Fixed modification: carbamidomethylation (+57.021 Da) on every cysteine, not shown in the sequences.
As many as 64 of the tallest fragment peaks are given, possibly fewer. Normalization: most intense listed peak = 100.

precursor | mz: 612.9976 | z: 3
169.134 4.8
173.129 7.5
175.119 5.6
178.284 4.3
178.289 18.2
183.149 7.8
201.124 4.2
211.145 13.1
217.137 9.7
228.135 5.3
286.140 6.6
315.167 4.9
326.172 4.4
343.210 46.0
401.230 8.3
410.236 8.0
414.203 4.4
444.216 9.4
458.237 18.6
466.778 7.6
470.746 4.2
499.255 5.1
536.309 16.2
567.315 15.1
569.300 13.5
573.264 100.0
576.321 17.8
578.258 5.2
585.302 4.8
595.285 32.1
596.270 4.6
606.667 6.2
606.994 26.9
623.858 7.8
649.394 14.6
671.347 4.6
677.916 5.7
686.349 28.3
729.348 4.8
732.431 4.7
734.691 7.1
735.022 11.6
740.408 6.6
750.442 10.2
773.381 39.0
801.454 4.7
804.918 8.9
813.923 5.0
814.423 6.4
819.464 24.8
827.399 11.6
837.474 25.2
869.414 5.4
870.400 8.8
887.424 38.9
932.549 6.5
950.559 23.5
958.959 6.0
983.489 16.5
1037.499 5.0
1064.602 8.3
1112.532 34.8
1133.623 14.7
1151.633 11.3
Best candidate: IPPEVLTSLNSIDDPAR [high]
Monoisotopic mass: 1835.9629 Da; Precursor mass error: +4.4 ppm; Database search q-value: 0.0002; Protein match: Lon protease (lon, P0A9M0); Precursor neutral mass: 1835.971 Da
Peak assignments: internal-SL-CO 173.129, y1 175.119, a2 183.149, internal-SL 201.124, b2 211.145, internal-LN 228.135, internal-SLN 315.167, internal-PEV 326.172, y3 343.210, y8++ 444.216, y4 458.237, b5 536.309, y5 573.264, prec-H2O+++ 606.994, b6 649.394, y6 686.349, b7-H2O 732.431, b7 750.442, y7 773.381, y15-H2O++ 804.918, y15++ 813.923, y15++ iso1 814.423, b8-H2O 819.464, b8 837.474, y8-H2O 869.414, y8-NH3 870.400, y8 887.424, b9-H2O 932.549, b9 950.559, y9-NH3 983.489, b10 1064.602, b11-H2O 1133.623, b11 1151.633

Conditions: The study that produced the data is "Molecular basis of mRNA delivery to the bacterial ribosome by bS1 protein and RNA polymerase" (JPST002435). Sample: Escherichia coli. Protein digestion was performed with trypsin. MS/MS on Orbitrap Fusion Lumos, fragmentation by HCD.